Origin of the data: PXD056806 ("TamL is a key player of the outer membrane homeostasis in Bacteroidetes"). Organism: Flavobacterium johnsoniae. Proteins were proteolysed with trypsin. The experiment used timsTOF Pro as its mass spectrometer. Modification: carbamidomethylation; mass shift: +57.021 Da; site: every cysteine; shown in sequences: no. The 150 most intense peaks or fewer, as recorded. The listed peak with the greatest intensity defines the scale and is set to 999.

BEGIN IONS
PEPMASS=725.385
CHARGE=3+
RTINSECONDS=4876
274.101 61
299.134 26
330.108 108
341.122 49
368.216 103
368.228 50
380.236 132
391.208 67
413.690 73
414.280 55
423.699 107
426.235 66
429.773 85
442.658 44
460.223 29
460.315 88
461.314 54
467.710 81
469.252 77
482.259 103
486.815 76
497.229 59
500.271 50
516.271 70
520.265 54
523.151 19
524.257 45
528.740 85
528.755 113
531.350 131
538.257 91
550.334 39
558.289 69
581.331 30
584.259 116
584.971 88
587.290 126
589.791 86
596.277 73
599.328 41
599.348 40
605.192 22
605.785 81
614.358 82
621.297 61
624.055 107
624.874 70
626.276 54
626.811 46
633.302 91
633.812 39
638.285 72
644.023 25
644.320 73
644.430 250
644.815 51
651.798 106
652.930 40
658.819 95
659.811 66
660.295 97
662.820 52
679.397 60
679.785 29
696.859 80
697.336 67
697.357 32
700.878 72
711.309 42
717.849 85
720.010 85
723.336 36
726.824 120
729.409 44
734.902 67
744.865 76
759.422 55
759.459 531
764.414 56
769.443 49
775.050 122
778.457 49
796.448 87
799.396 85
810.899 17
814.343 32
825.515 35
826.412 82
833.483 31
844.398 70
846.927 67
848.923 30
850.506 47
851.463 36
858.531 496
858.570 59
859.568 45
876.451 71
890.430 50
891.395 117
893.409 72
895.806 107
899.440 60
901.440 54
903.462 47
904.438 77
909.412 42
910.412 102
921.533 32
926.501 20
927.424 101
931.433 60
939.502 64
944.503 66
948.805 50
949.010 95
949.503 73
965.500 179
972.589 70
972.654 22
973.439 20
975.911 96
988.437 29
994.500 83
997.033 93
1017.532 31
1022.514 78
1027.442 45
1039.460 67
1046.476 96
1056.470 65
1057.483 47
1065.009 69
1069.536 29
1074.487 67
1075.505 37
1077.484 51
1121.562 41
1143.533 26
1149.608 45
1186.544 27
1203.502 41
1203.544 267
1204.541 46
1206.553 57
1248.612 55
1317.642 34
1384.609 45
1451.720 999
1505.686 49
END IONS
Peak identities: 460.315 (y4) | 531.350 (y5 +A) | 644.430 (y6 +L) | 759.459 (y7 +D) | 380.236 (y7(2+)) | 858.531 (y8 +V) | 429.773 (y8(2+)) | 413.690 (b7(2+)) | 927.424 (b8 +T) | 1074.487 (b9 +F) | 1203.544 (b10 +E) | 658.819 (b11(2+) +L) | 596.277 (b5-H2O) | 711.309 (b6-H2O) | 909.412 (b8-H2O) | 1056.470 (b9-H2O) | 528.740 (b9-H2O(2+)) | 848.923 (b15-H2O(2+)) | 899.440 (b16-H2O(2+)) | 461.314 (y4 M+1) | 1057.483 (b9-H2O M+1) | 1204.541 (b10 M+1)
Match: EFISHDPTFELVDLATVLK
Match confidence: almost certain, 99%
Molecular formula: C101H156N22O31
Monoisotopic mass: 2173.1307 Da
Intensity explained: 24%
Species: Flavobacterium johnsoniae
Order not shown by the fragments: E1-P7, T16-K19